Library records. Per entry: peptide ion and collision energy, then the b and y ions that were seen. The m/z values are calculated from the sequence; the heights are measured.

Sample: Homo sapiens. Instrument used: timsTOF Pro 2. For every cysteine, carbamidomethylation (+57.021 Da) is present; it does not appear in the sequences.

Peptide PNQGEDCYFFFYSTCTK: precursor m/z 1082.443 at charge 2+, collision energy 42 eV
408.191 80 y3
596.271 68 y5
641.253 100 b6
759.334 68 y6
906.403 42 y7
964.346 58 b8
1053.471 18 y8
1405.552 52 b11
1638.660 20 y12

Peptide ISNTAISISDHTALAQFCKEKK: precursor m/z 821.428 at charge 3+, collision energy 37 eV
275.208 58 y2
416.214 59 b4
487.251 52 b5
519.774 66 y8(2+)
570.288 81 b11(2+)
600.335 29 b6
687.367 47 b7
692.376 28 y5
831.917 57 y14(2+)
931.975 56 y16(2+)
988.517 46 y17(2+)
1024.036 100 y18(2+)
1074.560 45 y19(2+)
1131.581 33 y20(2+)
1158.586 40 b21(2+)

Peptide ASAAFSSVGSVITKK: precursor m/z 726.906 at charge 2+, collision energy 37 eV
230.114 18 b3
275.208 22 y2
301.151 42 b4
376.255 20 y3
448.219 32 b5
489.340 29 y4
535.251 11 b6
588.408 25 y5
622.283 9 b7
675.440 24 y6
721.352 21 b8
732.461 100 y7
778.373 23 b9
831.530 27 y8
865.405 9 b10
918.562 37 y9
1005.594 74 y10
1152.662 64 y11
1178.605 17 b13
1223.699 9 y12
1294.737 15 y13